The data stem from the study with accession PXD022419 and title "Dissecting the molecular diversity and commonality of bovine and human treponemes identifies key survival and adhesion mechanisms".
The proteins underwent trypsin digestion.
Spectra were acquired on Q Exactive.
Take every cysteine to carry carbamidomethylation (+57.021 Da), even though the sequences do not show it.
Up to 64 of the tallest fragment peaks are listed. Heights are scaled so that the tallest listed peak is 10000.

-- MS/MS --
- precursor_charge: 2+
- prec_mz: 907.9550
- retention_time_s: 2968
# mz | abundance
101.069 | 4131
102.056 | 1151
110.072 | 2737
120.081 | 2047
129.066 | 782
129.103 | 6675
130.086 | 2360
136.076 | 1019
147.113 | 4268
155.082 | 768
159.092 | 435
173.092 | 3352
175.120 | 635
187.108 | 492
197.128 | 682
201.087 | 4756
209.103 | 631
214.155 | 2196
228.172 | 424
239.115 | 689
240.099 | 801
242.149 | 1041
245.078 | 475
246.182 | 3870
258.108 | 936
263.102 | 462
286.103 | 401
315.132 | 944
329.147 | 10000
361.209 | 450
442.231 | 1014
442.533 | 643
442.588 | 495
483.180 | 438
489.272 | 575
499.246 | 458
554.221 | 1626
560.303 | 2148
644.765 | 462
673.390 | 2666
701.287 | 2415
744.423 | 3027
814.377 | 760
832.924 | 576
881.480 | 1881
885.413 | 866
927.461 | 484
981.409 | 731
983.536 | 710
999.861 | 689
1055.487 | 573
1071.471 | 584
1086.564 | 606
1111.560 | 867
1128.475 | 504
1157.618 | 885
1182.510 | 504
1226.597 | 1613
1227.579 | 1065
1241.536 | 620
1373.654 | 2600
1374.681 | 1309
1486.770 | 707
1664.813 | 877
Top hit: AEQLFDETHALAQDVK
How sure: secure
Not ruled out: none in contention
Error: +6.0 ppm
Intensity explained: 71%
Stretches of unproven order: A1-E2, E7-T8
Ion assignments: 102.06 -> imm. E, 110.07 -> imm. H, 120.08 -> imm. F, 129.10 -> y1-18, 130.09 -> y1-17, 147.11 -> y1, 173.09 -> a2, 201.09 -> b2, 209.10 -> int(HA), 214.16 -> int(QL-28), 228.17 -> y2-18, 239.12 -> int(TH), 240.10 -> int(EQ-18), 242.15 -> int(QL), 245.08 -> int(DE), 246.18 -> y2, 258.11 -> int(EQ), 263.10 -> int(FD), 315.13 -> int(AQD), 329.15 -> b3, 361.21 -> y3, 442.23 -> b4, 489.27 -> y4, 560.30 -> y5, 673.39 -> y6, 744.42 -> y7, 881.48 -> y8, 1071.47 -> b9, 1111.56 -> y10, 1226.60 -> y11, 1373.65 -> y12, 1486.77 -> y13